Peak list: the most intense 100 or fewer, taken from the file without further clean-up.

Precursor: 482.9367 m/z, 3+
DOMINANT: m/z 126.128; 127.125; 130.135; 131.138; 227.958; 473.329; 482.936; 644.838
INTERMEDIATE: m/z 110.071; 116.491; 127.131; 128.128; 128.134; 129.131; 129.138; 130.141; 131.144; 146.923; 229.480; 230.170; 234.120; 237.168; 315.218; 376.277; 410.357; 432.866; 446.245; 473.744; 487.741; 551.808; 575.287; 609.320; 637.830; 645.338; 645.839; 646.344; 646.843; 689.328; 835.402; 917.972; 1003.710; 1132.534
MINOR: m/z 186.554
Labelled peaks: y1 at 376.277 | y2 at 473.329 | y2++ at 237.168 | y3++ at 315.218 | y7++ at 551.808 | b2 at 446.245 | b3 at 575.287 | b4 at 689.328 | b6++ at 487.741 | precursor+++ at 482.936 | cleaved tag at 230.170 | reporter at 126.128 | reporter at 127.125 | reporter at 127.131 | reporter at 128.128 | reporter at 128.134 | reporter at 129.131 | reporter at 129.138 | reporter at 130.135 | reporter at 130.141 | reporter at 131.138 | reporter at 131.144
Possible identities:
* (+229.16)-DTENERPK(+229.16), probability 99%
Monoisotopic mass: 1445.7880 Da | Error: +0.2 ppm | Intensity explained: 68% | Bonds covered: 7 of 7 | Organism: Drosophila melanogaster | Neutral mass: 1445.788 Da | Residues the ladder does not order: none

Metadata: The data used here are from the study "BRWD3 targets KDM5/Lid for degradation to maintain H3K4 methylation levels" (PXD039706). The sample was sourced from Drosophila melanogaster. Conditions of this sample: material: embryos; time: 18-24 h after egg laying; extract: anti-HA immunoprecipitation; mixed conditions: BRWD3-HA IP and Oregon-R control IP, 3 replicates each. Enzyme: trypsin. Mass spectrometer: Orbitrap Fusion. Fragmentation method: HCD.